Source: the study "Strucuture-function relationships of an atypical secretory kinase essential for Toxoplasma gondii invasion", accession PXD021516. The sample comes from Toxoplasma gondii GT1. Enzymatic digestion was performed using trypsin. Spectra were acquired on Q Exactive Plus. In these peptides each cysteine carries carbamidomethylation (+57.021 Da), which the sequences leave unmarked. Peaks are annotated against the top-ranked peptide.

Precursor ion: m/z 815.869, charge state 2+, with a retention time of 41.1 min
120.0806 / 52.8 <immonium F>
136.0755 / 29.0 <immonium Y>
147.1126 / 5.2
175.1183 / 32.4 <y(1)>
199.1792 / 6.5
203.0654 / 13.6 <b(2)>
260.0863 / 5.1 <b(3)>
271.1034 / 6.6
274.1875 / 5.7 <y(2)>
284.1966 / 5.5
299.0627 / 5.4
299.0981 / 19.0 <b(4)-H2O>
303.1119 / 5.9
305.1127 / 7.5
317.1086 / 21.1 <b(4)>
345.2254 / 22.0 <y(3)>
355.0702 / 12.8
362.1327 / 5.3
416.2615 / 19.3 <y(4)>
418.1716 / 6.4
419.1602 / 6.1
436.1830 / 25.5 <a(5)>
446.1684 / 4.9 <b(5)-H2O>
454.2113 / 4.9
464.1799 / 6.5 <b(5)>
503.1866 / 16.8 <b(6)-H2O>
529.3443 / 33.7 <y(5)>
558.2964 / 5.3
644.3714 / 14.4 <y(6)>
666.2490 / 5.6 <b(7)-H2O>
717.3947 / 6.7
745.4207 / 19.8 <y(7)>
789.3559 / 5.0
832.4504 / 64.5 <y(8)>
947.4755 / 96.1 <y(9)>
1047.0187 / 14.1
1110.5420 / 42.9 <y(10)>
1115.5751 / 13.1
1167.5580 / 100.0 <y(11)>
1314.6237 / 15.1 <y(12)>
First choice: SDGGFGYDSTDLAAVR 99%
Formula: C69H103N19O27 | Monoisotopic mass: 1629.7271 Da | Cleavages seen: 14 of 15 | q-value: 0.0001 | Protein match: arginine--tRNA ligase (TGGT1_210840, S7UKP6) | Protein's organism: Toxoplasma gondii | Neutral mass: 1629.723 Da